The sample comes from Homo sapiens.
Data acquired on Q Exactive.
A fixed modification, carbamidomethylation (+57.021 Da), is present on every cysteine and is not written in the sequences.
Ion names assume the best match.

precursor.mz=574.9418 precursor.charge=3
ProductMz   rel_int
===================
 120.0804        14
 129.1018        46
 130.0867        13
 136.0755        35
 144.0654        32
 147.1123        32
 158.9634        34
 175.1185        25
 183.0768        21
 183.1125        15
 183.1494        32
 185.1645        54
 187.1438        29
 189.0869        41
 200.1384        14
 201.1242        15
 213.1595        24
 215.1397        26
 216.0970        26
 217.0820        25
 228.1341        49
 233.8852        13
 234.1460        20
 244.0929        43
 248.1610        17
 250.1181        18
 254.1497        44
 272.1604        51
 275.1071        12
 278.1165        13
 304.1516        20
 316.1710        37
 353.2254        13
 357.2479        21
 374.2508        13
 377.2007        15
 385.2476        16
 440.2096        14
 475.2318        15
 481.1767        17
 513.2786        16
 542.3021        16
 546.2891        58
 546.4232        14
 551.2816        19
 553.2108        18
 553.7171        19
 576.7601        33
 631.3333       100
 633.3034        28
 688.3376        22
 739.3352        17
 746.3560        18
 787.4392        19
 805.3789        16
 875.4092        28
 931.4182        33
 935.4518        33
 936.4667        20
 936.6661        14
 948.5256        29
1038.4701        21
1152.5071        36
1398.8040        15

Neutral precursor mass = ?
First m/z − 1.00728, then × 3: 1721.804 Da.

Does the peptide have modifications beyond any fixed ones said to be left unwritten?
Modifications to report: none.

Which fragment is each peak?
y(1) +R = 175.1185, y(3) +AK = 374.2508, y(5) +PC = 631.3333, y(5)^2 = 316.1710, y(6) +D = 746.3560, y(7) +E = 875.4092, y(8) +Y = 1038.4701, y(9) +N = 1152.5071, y(9)^2 = 576.7601, y(10)^2 +I = 633.3034, y(13)^2 +NET = 805.3789, b(2) +IN = 228.1341, y(12)-H2O^2 = 739.3352, b(4)-H2O = 440.2096, a(2) = 200.1384, Y immonium = 136.0755

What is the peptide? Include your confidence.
{"INETINYEDPCAKR": "near certain, 99%"}

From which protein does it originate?
Ran-binding protein 6 (RANBP6, O60518), residues 1055 to 1068.